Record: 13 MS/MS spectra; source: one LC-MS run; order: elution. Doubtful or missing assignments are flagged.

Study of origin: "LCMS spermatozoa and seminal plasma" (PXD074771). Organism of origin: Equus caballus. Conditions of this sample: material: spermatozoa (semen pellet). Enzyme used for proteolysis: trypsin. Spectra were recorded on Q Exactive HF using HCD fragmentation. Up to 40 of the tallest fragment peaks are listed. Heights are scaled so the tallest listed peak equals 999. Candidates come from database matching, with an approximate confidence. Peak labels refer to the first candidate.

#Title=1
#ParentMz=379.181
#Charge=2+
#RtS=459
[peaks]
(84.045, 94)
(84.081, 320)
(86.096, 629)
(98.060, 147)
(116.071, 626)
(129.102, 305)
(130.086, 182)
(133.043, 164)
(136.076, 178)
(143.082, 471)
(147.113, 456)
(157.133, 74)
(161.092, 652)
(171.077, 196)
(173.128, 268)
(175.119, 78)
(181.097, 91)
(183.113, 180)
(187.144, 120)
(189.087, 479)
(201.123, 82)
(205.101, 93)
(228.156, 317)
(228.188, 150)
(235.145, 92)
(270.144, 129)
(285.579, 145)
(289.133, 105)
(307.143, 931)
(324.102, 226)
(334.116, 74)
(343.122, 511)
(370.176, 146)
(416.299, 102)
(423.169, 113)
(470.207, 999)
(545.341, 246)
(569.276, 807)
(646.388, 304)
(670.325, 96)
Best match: none found

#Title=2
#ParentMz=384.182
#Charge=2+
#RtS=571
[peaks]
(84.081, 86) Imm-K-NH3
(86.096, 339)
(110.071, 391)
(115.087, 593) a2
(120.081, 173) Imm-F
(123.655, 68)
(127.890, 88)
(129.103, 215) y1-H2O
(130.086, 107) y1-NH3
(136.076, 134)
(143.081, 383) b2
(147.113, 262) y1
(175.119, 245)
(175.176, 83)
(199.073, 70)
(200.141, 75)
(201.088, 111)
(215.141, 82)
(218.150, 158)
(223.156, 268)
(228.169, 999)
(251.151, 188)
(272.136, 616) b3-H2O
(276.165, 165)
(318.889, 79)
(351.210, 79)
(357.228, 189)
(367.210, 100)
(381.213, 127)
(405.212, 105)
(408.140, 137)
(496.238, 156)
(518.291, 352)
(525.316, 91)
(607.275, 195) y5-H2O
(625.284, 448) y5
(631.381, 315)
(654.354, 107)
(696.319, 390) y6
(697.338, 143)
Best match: AAFESDK (unlikely)

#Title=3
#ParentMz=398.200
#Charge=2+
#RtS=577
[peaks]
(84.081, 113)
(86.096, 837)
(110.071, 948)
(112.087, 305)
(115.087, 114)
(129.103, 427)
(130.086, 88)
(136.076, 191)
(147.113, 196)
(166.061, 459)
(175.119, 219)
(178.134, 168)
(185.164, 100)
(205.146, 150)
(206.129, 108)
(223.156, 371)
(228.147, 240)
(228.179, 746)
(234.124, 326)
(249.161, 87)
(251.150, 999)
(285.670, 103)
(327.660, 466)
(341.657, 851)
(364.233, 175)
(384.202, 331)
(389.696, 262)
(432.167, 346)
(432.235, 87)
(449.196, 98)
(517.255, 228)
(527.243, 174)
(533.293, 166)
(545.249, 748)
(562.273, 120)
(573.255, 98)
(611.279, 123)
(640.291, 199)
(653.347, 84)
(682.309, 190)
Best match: no peptide assigned

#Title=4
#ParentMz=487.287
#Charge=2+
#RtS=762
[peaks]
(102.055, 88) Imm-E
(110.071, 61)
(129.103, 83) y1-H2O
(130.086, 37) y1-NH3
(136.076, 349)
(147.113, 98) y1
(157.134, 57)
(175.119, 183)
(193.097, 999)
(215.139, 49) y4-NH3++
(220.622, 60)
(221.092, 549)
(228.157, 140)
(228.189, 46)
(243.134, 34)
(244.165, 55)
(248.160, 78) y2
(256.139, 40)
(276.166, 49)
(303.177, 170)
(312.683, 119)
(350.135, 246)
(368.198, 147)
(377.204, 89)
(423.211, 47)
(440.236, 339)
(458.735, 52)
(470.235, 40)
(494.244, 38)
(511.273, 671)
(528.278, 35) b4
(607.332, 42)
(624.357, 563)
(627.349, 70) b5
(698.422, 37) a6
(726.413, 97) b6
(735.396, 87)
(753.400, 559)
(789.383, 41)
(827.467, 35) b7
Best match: LREEVVTK (likely)
Likely interfering peptide: GYELAHQR [z=2] - y1 175.119, b2 221.092, y2 303.177, b3 350.135, y3 440.236, y4 511.273, y5 624.357, y6 753.400

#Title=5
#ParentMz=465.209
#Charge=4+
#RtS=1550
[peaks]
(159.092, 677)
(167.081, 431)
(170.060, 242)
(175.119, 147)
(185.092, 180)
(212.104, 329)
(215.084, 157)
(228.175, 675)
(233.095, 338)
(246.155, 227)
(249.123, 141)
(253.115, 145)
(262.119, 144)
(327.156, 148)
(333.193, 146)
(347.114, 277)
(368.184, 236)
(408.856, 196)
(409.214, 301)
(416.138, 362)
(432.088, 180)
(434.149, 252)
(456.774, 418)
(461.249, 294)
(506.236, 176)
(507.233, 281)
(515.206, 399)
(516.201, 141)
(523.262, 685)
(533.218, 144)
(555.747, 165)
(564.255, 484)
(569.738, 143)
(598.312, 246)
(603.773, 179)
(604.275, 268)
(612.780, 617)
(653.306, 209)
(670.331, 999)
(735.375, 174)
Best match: not identified

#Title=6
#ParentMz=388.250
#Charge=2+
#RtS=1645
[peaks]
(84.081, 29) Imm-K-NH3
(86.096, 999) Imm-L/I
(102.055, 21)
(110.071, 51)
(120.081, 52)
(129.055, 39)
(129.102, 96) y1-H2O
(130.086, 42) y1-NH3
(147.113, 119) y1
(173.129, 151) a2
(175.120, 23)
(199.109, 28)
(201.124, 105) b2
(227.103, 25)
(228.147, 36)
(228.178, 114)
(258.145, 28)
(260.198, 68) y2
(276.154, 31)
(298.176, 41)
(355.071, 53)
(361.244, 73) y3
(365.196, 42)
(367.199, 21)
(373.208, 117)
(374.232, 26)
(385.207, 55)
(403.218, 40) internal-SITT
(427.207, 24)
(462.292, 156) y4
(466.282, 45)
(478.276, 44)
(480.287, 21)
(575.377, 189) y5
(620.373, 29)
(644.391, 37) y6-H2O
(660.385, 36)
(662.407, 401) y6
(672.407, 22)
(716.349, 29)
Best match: LSITTLK (probable)
Calculated monoisotopic mass: 774.4851 Da
Intensity explained: 70%
Backbone bonds with an ion: 6 of 6

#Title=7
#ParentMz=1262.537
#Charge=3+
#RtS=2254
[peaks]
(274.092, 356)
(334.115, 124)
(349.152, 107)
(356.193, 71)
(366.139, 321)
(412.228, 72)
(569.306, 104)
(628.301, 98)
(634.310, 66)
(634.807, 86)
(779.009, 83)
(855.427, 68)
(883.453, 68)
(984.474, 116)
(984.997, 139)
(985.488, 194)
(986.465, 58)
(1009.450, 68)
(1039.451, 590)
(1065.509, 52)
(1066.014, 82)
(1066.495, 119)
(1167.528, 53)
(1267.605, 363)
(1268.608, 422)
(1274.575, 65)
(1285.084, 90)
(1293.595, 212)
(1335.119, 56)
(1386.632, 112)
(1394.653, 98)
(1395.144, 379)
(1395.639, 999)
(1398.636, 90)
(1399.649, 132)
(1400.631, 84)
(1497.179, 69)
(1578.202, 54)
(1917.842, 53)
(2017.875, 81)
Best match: none found

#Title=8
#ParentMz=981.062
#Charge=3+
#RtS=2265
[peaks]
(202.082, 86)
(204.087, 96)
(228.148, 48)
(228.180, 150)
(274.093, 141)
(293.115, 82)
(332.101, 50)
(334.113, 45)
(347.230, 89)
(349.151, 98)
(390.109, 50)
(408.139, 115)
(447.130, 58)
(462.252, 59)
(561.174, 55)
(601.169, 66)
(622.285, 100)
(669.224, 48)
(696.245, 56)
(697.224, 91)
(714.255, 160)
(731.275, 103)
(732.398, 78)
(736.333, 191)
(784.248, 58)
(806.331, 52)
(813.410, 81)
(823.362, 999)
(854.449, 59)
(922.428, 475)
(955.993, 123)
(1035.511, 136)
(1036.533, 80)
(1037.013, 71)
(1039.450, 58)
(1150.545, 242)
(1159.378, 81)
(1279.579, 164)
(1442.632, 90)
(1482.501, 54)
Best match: unassigned

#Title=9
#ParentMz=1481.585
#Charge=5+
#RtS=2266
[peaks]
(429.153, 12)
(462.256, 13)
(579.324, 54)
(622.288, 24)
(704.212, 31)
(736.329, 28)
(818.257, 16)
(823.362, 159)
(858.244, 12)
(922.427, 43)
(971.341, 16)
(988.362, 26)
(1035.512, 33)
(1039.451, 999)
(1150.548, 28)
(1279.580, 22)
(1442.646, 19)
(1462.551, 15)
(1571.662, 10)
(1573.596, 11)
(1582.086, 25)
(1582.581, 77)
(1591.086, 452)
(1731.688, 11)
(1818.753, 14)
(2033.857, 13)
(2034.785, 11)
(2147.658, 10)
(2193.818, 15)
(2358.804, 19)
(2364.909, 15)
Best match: unknown

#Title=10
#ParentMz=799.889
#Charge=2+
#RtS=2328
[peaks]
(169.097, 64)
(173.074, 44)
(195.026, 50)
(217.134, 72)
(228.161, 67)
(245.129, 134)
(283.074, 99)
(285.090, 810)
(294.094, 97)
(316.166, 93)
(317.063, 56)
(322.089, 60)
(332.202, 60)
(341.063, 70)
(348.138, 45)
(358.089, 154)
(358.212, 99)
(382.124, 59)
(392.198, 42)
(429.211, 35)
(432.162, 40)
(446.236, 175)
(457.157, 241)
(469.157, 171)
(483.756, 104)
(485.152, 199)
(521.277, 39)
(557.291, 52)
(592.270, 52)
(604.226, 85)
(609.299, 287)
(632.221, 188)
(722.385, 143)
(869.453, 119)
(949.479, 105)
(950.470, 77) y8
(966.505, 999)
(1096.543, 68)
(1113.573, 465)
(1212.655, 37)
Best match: TYEAALETIQNMSK (possible)

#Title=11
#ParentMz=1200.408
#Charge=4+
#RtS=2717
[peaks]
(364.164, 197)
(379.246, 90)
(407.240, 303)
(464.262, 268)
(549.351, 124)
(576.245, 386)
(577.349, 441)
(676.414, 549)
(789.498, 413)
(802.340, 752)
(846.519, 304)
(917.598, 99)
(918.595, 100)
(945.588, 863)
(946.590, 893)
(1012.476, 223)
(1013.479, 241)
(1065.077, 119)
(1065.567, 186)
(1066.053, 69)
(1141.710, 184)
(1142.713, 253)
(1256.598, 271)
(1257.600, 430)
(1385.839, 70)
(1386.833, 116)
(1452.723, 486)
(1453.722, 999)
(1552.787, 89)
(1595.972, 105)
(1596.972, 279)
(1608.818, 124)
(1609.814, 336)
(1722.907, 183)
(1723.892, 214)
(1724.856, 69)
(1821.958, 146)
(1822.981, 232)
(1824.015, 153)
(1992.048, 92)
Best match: unidentified
Several fragments fit a peptide of similar m/z: AVVHGIVLGVPVPFPIPEPDGC(cam)K [z=2] - y3 364.164, b4 407.240, b5 464.262, y5 576.245, b6 577.349, b7 676.414, b8 789.498, y7 802.340, b9 846.519, b10 945.588, y9 1012.476, b12 1141.710, y11 1256.598, b14 1385.839, y13 1452.723, b16 1595.972, y15 1608.818

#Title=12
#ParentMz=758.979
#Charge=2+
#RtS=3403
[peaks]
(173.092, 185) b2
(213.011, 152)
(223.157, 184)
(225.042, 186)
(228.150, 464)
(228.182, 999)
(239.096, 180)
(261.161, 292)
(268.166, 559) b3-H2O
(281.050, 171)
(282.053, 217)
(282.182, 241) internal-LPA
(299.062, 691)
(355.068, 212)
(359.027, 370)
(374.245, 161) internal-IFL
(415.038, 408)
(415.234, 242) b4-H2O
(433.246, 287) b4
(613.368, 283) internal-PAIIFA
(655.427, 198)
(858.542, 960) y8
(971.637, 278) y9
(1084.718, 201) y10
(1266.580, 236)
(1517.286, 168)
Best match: ATIFLLPAIIFAVK (probable)
Calculated monoisotopic mass: 1515.9429 Da
Intensity explained: 40%
Backbone bonds with an ion: 4 of 13
Taxon: Equus caballus

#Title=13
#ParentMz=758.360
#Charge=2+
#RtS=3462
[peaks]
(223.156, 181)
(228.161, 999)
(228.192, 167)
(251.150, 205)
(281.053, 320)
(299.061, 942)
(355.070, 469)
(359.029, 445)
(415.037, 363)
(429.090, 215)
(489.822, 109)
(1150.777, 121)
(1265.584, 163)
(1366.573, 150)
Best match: none found